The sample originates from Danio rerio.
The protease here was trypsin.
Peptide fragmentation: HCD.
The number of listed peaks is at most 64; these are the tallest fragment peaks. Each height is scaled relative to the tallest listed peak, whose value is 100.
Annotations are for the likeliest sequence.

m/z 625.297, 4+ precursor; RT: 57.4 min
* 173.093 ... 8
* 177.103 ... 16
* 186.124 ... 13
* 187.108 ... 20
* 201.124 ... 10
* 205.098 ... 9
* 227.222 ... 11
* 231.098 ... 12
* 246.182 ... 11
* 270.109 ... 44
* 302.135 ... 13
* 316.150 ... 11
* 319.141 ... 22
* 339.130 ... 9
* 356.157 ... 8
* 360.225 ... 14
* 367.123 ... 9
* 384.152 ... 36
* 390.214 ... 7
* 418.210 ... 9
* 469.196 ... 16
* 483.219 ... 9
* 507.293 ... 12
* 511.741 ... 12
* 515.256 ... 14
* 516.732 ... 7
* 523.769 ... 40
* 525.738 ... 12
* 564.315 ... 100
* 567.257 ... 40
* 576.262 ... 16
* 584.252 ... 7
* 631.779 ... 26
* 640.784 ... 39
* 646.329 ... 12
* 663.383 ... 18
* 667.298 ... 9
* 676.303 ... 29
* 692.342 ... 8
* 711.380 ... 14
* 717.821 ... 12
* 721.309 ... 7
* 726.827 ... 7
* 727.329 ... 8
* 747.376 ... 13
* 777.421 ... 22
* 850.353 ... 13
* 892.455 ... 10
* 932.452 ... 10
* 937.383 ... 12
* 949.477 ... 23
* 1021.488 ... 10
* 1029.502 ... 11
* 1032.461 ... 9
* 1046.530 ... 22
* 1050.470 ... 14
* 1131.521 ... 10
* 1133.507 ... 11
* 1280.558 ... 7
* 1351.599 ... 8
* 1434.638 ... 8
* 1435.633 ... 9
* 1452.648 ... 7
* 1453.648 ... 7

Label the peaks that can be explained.
246.182: y2 +VK
360.225: y3 +N
507.293: y4 +F
564.315: y5 +G
663.383: y6 +V
777.421: y7 +N
892.455: y8 +D
949.477: y9 +G
1046.530: y10 +P
523.769: y10^2+
187.108: b2 +SV
316.150: b3 +E
584.252: b5 +MH
721.309: b6 +H
850.353: b7 +E
937.383: b8 +S
469.196: b8^2+
1050.470: b9 +L
525.738: b9^2+
576.262: b10^2+ +T
1280.558: b11 +E
640.784: b11^2+
1351.599: b12 +A
676.303: b12^2+
1452.648: b13 +T
726.827: b13^2+
932.452: y9-17
1029.502: y10-17
515.256: y10-17^2+
1032.461: b9-18
516.732: b9-18^2+
1133.507: b10-18
567.257: b10-18^2+
631.779: b11-18^2+
667.298: b12-18^2+
1434.638: b13-18
717.821: b13-18^2+
173.093: AT internal
177.103: GF-28 internal
201.124: SL internal
205.098: GF internal
231.098: TE internal
270.109: PGD internal
302.135: TEA internal
319.141: GFN internal
384.152: PGDN internal
418.210: NVGF internal
483.219: PGDNV internal
727.329: b13^2+ M+1
1435.633: b13-18 M+1
1453.648: b13 M+1

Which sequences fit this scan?
SVEMHHESLTEATPGDNVGFNVK 99%

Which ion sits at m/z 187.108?
mz=187.108; ion=b2; description=the first 2 residues (SV), charge 1+